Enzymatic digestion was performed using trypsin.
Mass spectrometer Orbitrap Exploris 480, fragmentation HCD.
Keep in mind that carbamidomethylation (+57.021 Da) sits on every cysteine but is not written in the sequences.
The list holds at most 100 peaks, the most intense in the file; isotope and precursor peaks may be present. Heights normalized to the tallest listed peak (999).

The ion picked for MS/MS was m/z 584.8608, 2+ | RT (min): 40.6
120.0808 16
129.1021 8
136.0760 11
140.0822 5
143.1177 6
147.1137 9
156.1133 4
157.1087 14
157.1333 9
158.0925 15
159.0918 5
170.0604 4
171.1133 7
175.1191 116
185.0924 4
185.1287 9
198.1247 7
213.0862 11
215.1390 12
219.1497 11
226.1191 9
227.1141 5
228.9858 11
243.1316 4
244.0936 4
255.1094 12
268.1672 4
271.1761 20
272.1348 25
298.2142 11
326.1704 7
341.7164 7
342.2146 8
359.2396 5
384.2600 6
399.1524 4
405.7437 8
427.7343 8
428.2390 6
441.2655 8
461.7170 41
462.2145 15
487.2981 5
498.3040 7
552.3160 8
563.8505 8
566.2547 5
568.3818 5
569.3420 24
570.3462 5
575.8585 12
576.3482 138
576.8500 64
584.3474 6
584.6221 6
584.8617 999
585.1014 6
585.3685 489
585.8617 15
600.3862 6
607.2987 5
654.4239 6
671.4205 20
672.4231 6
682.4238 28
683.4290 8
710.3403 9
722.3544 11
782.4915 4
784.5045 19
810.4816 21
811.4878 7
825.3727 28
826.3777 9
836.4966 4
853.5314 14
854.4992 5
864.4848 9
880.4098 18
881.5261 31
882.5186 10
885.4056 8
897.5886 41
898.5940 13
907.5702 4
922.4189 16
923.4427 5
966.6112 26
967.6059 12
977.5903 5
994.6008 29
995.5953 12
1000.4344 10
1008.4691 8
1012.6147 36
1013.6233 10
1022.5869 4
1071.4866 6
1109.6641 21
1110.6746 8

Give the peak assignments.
[(175.1191, "y1"), (359.2396, "y3"), (487.2981, "y4"), (600.3862, "y5"), (671.4205, "y6"), (784.5045, "y7"), (897.5886, "y8"), (1012.6147, "y9"), (272.1348, "b2"), (498.3040, "b4"), (569.3420, "b5"), (682.4238, "b6"), (341.7164, "b6^2"), (810.4816, "b7"), (405.7437, "b7^2"), (881.5261, "b8"), (441.2655, "b8^2"), (994.6008, "b9"), (157.1087, "y1-H2O"), (158.0925, "y1-NH3"), (271.1761, "y2-NH3"), (342.2146, "y3-NH3"), (255.1094, "b2-NH3"), (552.3160, "b5-NH3"), (864.4848, "b8-NH3"), (977.5903, "b9-NH3"), (782.4915, "a7"), (853.5314, "a8"), (966.6112, "a9"), (575.8585, "p-H2O^2"), (576.3482, "p-NH3^2"), (584.8617, "p^2"), (157.1333, "int LA-CO"), (185.1287, "int LA"), (298.2142, "int LLA"), (570.3462, "b5 M+1"), (576.8500, "p-NH3^2 M+1"), (585.3685, "p^2 M+1"), (672.4231, "y6 M+1"), (683.4290, "b6 M+1"), (811.4878, "b7 M+1"), (898.5940, "y8 M+1"), (967.6059, "a9 M+1"), (995.5953, "b9 M+1"), (1013.6233, "y9 M+1")]

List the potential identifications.
RDLLAIQAIR
ID confidence: confident, 99%